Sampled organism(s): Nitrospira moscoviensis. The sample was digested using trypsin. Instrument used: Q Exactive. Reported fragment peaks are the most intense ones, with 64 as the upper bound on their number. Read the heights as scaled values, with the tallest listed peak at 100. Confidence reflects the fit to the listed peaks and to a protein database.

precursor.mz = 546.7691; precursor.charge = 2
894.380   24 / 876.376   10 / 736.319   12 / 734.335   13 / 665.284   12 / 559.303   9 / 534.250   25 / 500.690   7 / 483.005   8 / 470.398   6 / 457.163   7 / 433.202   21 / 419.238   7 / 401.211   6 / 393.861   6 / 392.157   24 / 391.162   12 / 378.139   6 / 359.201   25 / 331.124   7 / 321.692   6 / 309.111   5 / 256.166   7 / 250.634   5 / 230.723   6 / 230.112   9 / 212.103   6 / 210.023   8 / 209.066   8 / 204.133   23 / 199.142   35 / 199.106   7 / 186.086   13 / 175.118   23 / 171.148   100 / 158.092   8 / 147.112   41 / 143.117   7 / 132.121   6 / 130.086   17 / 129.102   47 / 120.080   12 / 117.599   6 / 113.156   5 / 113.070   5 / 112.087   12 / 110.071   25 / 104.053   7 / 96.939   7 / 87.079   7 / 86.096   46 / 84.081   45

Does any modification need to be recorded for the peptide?
No, there is none to report.

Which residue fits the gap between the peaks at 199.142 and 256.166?
Taking the difference yields 57.024, in agreement with glycine (G), residue mass 57.021.

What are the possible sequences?
VVGTAMTGGDGK (prob. 0.99)

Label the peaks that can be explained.
84.081: Imm-K-17 | 104.053: Imm-M | 129.102: y1-18 | 130.086: y1-17 | 147.112: y1 | 171.148: a2 | 199.142: b2 | 204.133: y2 | 212.103: internal GTA-18 | 230.112: internal GTA | 256.166: b3 | 331.124: internal TGGD | 433.202: y5 | 534.250: y6 | 665.284: y7 | 736.319: y8 | 876.376: y10-18 | 894.380: y10

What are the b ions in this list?
b2 and b3.

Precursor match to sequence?
Calc. m/z 546.7713, error -4.1 ppm.